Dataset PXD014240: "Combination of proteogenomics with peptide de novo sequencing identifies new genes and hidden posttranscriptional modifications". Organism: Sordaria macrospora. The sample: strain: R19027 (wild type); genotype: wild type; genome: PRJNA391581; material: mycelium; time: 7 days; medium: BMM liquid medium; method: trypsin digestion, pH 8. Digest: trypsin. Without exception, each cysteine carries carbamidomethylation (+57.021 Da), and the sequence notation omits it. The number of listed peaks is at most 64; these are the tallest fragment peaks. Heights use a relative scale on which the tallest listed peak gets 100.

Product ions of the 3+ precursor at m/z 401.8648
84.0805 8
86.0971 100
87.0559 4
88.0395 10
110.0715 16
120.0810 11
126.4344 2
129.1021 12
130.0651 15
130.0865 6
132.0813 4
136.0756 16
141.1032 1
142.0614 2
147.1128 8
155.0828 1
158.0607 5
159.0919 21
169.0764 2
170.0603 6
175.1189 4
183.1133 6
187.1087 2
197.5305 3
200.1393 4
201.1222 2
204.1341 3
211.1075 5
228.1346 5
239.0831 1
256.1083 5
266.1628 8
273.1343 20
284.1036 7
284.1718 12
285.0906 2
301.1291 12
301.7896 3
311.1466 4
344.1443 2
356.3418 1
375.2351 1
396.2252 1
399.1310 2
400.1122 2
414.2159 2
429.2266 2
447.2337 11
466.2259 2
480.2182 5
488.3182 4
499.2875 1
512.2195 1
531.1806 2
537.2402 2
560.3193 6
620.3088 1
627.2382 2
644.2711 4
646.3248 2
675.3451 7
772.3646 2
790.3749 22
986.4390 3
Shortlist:
- INWDDIYHK (high)
Mods: none
Formula: C56H78N14O16
Precursor mass error: +0.5 ppm
Share of listed intensity explained: 75%
Backbone bonds with an ion: 7 of 8
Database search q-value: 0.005
Observed mass: 1202.573 Da
Residues whose order the peaks leave open: I1-N2
Fragment matches:
84.0805: imm(K-NH3)
86.0971: imm(L/I)
87.0559: imm(N)
88.0395: imm(D)
110.0715: imm(H)
129.1021: y1-H2O
130.0865: y1-NH3
136.0756: imm(Y)
147.1128: y1
159.0919: imm(W)
200.1393: a2
211.1075: b2-NH3
228.1346: b2
266.1628: y2-H2O
273.1343: int. NW-CO
284.1718: y2
301.1291: int. NW
344.1443: int. DDI
414.2159: b3
429.2266: y3-H2O
447.2337: y3
480.2182: y7-NH3^2
512.2195: b4-NH3
531.1806: int. NWDD
537.2402: y8-NH3^2
560.3193: y4
627.2382: b5-NH3
644.2711: b5
675.3451: y5
772.3646: y6-H2O
790.3749: y6